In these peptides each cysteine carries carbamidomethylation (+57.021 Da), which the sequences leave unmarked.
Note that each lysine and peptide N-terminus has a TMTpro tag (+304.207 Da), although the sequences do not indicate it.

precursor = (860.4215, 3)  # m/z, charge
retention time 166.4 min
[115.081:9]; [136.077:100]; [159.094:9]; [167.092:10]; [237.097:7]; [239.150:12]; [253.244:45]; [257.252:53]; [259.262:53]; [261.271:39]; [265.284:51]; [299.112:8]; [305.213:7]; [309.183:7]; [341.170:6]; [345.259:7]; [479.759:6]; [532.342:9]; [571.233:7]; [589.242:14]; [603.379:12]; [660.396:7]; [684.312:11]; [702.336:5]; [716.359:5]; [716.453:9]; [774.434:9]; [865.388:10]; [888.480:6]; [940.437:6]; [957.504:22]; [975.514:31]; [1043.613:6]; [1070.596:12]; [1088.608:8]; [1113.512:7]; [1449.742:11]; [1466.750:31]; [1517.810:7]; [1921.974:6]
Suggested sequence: VQAGNNSLYNTPPCFSIYVM
Probability correct: 0.90
Chemical formula: C109[13C]7H176N26[15N]2O34S2 | Monoisotopic mass: 2578.2521 Da | Explained intensity: 42%
Peak annotations:
- 136.08: Imm-Y
- 975.51: b7
- 1466.75: b11
- 957.50: b7-H2O
- 589.24: int. PPCFS
- 603.38: b3
- 1070.60: b8-H2O
- 1449.74: b11-NH3
- 532.34: b2
- 774.43: b5
- 1088.61: b8
- 305.21: tag ion
- 1113.51: y9
- 660.40: b4
- 888.48: b6

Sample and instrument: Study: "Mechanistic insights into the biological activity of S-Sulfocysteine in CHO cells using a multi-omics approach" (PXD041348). Source organism: Cricetulus griseus. Cell pellets lysed in RIPA, reduced/alkylated, on-bead trypsin digestion (KingFisher), TMTpro 16plex labeling, mixed, high-pH reversed-phase fractionation; nanoLC on Aurora C18 column with timsTOF Pro in DDA-PASEF positive mode. Sample conditions: run type: fraction series; strain: CHO-K1 GS; material: cells; extract: tryptic peptides, high pH reversed-phase fraction; fraction: fraction 4. Cleaved with trypsin. Acquisition was done on timsTOF Pro.